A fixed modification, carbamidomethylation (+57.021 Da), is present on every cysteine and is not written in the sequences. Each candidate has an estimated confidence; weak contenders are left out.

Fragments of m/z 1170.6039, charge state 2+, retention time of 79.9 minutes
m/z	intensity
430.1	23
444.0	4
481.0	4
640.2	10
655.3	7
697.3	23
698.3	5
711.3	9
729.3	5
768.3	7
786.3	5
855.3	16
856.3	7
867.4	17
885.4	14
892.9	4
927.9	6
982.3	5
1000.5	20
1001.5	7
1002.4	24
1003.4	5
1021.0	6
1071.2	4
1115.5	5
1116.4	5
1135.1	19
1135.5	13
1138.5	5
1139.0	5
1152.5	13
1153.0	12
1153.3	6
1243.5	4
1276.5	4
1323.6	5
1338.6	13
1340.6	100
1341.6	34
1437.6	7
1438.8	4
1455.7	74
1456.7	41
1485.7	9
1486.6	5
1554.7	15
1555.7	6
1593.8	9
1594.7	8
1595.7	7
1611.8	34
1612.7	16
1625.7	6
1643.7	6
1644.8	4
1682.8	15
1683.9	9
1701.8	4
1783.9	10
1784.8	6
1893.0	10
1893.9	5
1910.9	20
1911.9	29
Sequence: IVSWATAGVDPQIM(+15.99)GTGPIPASR (99%)
Modifications: oxidation on M14; Precursor error: -0.5 ppm; Share of listed intensity explained: 85%; Bond coverage: 14 of 22; Measured neutral mass: 2339.193 Da
Ion assignments:
430.1	23	y4
444.0	4	?
481.0	4	?
640.2	10	y6 or b6-H2O
655.3	7	?
697.3	23	y7
698.3	5	y7 isotope
711.3	9	b7-H2O
729.3	5	b7
768.3	7	b8-H2O
786.3	5	b8
855.3	16	y9
856.3	7	y9 isotope
867.4	17	b9-H2O
885.4	14	b9
892.9	4	?
927.9	6	y19 2+
982.3	5	b10-H2O
1000.5	20	b10
1001.5	7	b10 isotope
1002.4	24	y10
1003.4	5	y10 isotope
1021.0	6	y20 2+
1071.2	4	?
1115.5	5	y11
1116.4	5	y11 isotope
1135.1	19	?
1135.5	13	?
1138.5	5	?
1139.0	5	?
1152.5	13	?
1153.0	12	?
1153.3	6	?
1243.5	4	y12
1276.5	4	?
1323.6	5	y13-NH3
1338.6	13	b13
1340.6	100	y13
1341.6	34	y13 isotope
1437.6	7	y14-H2O
1438.8	4	y14-H2O isotope
1455.7	74	y14
1456.7	41	y14 isotope
1485.7	9	b14
1486.6	5	b14 isotope
1554.7	15	y15
1555.7	6	y15 isotope
1593.8	9	y16-H2O
1594.7	8	?
1595.7	7	?
1611.8	34	y16
1612.7	16	y16 isotope
1625.7	6	b16-H2O
1643.7	6	b16
1644.8	4	b16 isotope
1682.8	15	y17
1683.9	9	y17 isotope
1701.8	4	?
1783.9	10	y18
1784.8	6	y18 isotope
1893.0	10	b19-H2O
1893.9	5	?
1910.9	20	b19
1911.9	29	b19 isotope

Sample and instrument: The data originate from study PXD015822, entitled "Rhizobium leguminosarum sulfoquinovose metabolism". The sample material stems from Rhizobium cf. leguminosarum. Proteins were digested with trypsin. The fragmentation method was CID, and the measurements were made on LTQ Orbitrap Elite. Fragment m/z values are accurate only to about 0.5.